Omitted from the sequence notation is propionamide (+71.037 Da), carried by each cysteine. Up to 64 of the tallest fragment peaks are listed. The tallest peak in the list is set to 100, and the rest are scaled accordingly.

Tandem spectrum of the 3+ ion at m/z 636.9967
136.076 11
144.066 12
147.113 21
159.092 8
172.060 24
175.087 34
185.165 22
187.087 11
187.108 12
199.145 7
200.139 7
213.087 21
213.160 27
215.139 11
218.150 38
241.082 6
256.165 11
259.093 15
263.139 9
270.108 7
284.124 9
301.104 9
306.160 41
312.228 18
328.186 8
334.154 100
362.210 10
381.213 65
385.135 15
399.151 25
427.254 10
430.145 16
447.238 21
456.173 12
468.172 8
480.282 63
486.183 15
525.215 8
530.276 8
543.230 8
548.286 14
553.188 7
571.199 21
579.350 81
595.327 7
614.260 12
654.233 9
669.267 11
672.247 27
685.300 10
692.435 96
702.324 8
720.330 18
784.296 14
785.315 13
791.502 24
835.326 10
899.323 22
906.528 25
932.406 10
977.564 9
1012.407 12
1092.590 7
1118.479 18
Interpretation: FWITN(deam)GPDADVLVVYAK (strong)
Calculated monoisotopic mass: 1907.9669 Da | Cleavages seen: 14 of 16 | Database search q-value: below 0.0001 | Source protein: Isovaleryl-CoA dehydrogenase, mitochondrial (IVD, Q3SZI8) | Protein positions: 197-213
Ions assigned:
136.076	immonium Y
147.113	y1
159.092	immonium W
185.165	int VL-28
199.145	int VV
200.139	y2-18
213.087	int PD
213.160	int VL
215.139	int IT
218.150	y2
263.139	int VY
270.108	int N(deam)GP
284.124	int PDA
306.160	a2
312.228	int VLV
328.186	int DVL
334.154	b2
362.210	int VVY
381.213	y3
385.135	int N(deam)GPD
399.151	int PDAD
427.254	int DVLV
447.238	b3
480.282	y4
530.276	b4-18
548.286	b4
579.350	y5
595.327	y11^2
692.435	y6
702.324	b6-18
720.330	b6
791.502	y7
906.528	y8
932.406	b8
977.564	y9
1092.590	y10
1118.479	b10

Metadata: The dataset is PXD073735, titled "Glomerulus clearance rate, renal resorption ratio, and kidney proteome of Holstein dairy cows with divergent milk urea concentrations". The sample under study is from Bos taurus. The peptides come from proteins digested with trypsin. The spectra were recorded on Q Exactive HF.